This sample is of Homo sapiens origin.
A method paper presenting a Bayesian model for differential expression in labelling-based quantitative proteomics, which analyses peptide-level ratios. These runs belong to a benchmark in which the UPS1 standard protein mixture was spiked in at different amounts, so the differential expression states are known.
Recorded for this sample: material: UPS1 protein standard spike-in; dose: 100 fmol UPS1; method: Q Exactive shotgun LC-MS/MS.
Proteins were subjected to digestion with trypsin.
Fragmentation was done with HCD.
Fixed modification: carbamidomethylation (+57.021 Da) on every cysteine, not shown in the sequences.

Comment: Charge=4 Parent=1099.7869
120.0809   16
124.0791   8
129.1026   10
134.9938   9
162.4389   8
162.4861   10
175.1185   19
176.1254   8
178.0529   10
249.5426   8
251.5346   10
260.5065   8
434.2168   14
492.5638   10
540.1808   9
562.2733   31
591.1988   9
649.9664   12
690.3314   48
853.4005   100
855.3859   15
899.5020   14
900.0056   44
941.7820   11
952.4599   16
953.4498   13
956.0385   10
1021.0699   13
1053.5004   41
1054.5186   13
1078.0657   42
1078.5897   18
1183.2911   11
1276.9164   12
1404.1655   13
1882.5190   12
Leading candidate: AKIELLGSYDPQKQLIIEDPYYGNDSDFETVYQQCVR selected as M+1
Estimated confidence: 90%
Explained intensity: 60%
Matched peaks: 120.0809 is Imm-F, 175.1185 is y1, 434.2168 is y3, 562.2733 is y4, 690.3314 is y5, 853.4005 is y6, 899.5020 is b16^2, 900.0056 is b16^2 iso1, 952.4599 is y7, 956.0385 is b17^2, 1053.5004 is y8, 1078.0657 is b19^2